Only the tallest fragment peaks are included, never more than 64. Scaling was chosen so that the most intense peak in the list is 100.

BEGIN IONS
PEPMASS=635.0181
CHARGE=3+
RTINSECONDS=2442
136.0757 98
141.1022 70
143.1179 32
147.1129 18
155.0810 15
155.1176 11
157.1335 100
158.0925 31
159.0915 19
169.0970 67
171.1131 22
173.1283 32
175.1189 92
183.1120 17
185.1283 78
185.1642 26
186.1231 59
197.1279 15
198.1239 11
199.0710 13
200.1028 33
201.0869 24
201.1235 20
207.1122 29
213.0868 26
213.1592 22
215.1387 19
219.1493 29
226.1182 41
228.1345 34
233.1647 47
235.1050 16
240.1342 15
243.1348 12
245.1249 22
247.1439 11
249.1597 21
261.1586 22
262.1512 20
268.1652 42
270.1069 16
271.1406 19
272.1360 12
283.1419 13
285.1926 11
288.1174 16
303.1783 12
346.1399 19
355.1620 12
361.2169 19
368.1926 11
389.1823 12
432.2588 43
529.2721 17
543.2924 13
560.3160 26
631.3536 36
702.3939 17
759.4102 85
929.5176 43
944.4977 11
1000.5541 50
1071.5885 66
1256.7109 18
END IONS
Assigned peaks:
- a2, 157.1335
- y1-17, 158.0925
- y1, 175.1189
- b2, 185.1283
- int. AAG, 200.1028
- int. GIG, 228.1345
- y2-17, 245.1249
- y2, 262.1512
- int. AES-18, 270.1069
- int. AAQ, 271.1406
- int. AES, 288.1174
- y3, 361.2169
- y4, 432.2588
- y5-17, 543.2924
- y5, 560.3160
- y6, 631.3536
- y7, 702.3939
- y8, 759.4102
- y10, 929.5176
- y11, 1000.5541
- y12, 1071.5885
- y13, 1256.7109
Candidate peptides:
1. IAESFVK(cam)AAGIGAAQAVSR	0.75
2. (cam)-IAESFVKAAGIGAAQAVSR	0.10
3. something unlisted	0.15
Neutral mass: 1902.032 Da

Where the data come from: The digestion used trypsin. Fragmentation by HCD.